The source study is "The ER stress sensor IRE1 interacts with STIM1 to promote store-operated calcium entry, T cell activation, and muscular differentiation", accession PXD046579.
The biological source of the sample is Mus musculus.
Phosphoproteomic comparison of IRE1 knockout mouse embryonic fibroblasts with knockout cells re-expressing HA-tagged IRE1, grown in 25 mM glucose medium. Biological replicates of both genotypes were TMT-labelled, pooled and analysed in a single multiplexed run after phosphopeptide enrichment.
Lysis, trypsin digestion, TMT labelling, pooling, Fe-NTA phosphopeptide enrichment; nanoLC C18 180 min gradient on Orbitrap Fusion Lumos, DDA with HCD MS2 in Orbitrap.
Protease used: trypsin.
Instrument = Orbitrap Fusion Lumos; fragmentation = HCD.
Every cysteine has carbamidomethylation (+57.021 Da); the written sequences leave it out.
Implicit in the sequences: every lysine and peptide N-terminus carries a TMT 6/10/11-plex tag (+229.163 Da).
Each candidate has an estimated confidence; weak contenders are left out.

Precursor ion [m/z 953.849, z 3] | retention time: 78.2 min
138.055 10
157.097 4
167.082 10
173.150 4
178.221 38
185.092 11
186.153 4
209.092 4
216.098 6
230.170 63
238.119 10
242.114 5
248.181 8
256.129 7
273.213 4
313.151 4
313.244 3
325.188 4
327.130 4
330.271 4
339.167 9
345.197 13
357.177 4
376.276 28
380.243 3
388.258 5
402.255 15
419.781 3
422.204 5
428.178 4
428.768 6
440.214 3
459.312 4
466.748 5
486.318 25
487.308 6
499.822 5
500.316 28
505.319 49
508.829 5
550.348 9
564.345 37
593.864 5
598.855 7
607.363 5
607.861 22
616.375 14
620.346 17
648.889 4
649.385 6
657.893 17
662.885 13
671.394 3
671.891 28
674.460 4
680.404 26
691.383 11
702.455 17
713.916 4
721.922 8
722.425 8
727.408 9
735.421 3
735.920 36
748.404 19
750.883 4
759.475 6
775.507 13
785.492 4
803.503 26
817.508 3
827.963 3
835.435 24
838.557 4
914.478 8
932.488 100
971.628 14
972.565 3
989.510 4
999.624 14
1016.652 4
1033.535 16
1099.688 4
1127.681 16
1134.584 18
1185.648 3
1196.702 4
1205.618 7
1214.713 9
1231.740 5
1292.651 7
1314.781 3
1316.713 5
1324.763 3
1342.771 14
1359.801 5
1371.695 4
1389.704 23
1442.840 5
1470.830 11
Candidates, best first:
- DKTPVQSQQPSATTPSGADEK, almost certain
Molecular formula: C113[13C]12H206N29[15N]3O43
Share of listed intensity explained: 74%
Bonds covered: 19 of 20
Protein: 26S proteasome non-ATPase regulatory subunit 2 (Psmd2, Q8VDM4)
Protein positions: 7-27
Protein's organism: Mus musculus
Observed mass: 2858.525 Da
Order not shown by the fragments: P4-V5
Fragment matches: 157.097 (int(PS-CO)), 167.082 (int(PS-H2O)), 185.092 (int(PS)), 216.098 (int(QS)), 230.170 (cleaved tag), 238.119 (int(PSA-H2O)), 242.114 (int(PSG)), 256.129 (int(PSA)), 313.151 (int(QPS)), 325.188 (int(PVQ)), 345.197 (b1), 357.177 (int(PSAT)), 376.276 (y1), 402.255 (b3 2+), 428.178 (int(PSGAD)), 459.312 (int(KT)), 466.748 (y7 2+), 487.308 (y2-H2O), 500.316 (b5 2+), 505.319 (y2), 564.345 (b6 2+), 598.855 (b7-H2O 2+), 607.861 (b7 2+), 620.346 (y3), 662.885 (b8-H2O 2+), 671.891 (b8 2+), 674.460 (a2), 691.383 (y4), 702.455 (b2), 727.408 (b9-NH3 2+), 735.920 (b9 2+), 748.404 (y5), 775.507 (a3), 785.492 (b3-H2O), 803.503 (b3), 827.963 (b11 2+), 835.435 (y6), 914.478 (y7-H2O), 932.488 (y7), 971.628 (a5), 999.624 (b5), 1033.535 (y8), 1099.688 (a6), 1127.681 (b6), 1134.584 (y9), 1196.702 (b7-H2O), 1205.618 (y10), 1214.713 (b7), 1292.651 (y11), 1314.781 (a8), 1324.763 (b8-H2O), 1342.771 (b8), 1371.695 (y12-H2O), 1389.704 (y12), 1442.840 (a9), 1470.830 (b9)